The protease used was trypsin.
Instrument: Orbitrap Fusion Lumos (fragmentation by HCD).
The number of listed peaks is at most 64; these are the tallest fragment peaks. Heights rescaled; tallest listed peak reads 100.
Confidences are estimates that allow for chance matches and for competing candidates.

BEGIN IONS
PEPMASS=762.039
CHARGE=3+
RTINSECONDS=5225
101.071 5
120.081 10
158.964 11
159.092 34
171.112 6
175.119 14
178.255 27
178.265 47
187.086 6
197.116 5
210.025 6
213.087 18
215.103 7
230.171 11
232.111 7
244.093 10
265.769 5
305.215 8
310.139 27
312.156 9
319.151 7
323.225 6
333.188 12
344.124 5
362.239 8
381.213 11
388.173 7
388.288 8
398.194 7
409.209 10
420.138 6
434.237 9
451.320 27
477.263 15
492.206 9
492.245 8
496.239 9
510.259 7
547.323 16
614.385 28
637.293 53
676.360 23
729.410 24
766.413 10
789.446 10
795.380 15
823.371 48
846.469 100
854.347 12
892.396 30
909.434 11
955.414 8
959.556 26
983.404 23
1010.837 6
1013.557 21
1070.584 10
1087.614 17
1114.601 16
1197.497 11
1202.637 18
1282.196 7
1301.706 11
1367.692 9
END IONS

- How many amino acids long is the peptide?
  Its length is 17 residues.

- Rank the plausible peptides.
  (+304.21)-GDC(+57.02)WC(+57.02)VDQLGLELTGTR [high, 99%]

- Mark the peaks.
  imm Q 101.07
imm W 159.09
internal-LG 171.11
y1 175.12
internal-VD 215.10
internal-DQ 244.09
cleaved tag 305.22
y3 333.19
b1 362.24
y4 434.24
b2 477.26
y5 547.32
b3 637.29
y6 676.36
y7 789.45
a4 795.38
b4 823.37
y8 846.47
a5 955.41
y9 959.56
b5 983.40
y10-NH3 1070.58
y10 1087.61
b7 1197.50
y11 1202.64
y12 1301.71

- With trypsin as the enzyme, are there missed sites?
  Zero.

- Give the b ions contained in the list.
  b1, b2, b3, b4, b5 and b7.

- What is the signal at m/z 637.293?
  What appears at m/z 637.293 is b3, namely the first 3 residues (GDC), charge 1+.

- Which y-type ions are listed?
  y1, y3, y4, y5, y6, y7, y8, y9, y10, y11 and y12.